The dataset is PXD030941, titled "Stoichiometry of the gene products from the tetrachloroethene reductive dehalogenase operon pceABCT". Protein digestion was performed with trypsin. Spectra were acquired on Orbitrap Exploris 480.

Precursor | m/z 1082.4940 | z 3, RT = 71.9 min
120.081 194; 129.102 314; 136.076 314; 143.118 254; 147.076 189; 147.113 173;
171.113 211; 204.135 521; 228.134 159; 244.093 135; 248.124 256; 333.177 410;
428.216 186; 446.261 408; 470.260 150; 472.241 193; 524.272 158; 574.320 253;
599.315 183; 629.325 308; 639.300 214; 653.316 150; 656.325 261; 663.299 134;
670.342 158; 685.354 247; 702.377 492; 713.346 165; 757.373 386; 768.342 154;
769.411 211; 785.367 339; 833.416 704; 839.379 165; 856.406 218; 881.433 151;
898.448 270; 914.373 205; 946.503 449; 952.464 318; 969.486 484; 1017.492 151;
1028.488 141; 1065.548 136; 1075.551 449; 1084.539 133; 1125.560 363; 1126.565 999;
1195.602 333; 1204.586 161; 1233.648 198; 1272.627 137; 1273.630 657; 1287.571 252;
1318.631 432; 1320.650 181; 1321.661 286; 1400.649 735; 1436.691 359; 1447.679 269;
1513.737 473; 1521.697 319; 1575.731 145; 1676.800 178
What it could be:
  GIVDSLGDPYSSYMNAQENEELMQQIEGK, almost certain, 99%
PTMs: none | Formula: C137H213N35O52S2 | Share of listed intensity explained: 39% | Backbone bonds with an ion: 17 of 28 | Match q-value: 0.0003 | Neutral mass: 3244.460 Da | Order not shown by the fragments: G1-I2, V3-S5, L6-D8, P9-Y10, S11-A16
Fragment annotation:
129.102	y1-18
136.076	Imm-Y
143.118	a2
147.113	y1
171.113	b2
204.135	y2
333.177	y3
428.216	internal QIEG
446.261	y4
472.241	b5
574.320	y5
685.354	y6-17
702.377	y6
757.373	b8
833.416	y7
946.503	y8
1017.492	b10
1075.551	y9
1204.586	y10
1318.631	y11
1447.679	y12
1575.731	y13